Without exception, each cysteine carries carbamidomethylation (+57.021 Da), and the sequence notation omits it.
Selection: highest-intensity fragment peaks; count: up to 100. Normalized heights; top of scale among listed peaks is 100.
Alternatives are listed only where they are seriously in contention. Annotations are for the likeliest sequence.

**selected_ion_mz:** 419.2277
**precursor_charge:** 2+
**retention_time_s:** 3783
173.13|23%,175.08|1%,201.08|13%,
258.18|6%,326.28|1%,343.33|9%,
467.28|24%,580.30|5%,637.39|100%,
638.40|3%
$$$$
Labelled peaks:
637.39,y5
467.28,y3
173.13,a2
201.08,b2
343.33,a4
258.18,b3
580.30,y4
638.40,y5 13C
175.08,y1
Best hit: SLGLYER - very strong
Mods: none
Monoisotopic mass: 836.4392 Da
Precursor mass error: +1.9 ppm
Matched intensity: 99%
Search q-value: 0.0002
Source protein: Uncharacterized protein (B9G79_03775, A0A1Z3N5J8)
Residues: 205-211
Neutral mass: 836.441 Da
Stretches of unproven order: S1-L2, Y5-E6

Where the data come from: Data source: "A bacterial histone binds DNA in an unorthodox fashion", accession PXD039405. Experimental condition: organism: Bdellovibrio bacteriovorus; material: cells; extract: sucrose gradient top fraction (soluble cytosolic proteins); method: LTQ Orbitrap Velos, CID, 120 min stepped gradient. The proteins underwent trypsin digestion. Acquired with CID fragmentation. Fragment m/z values are accurate only to about 0.5.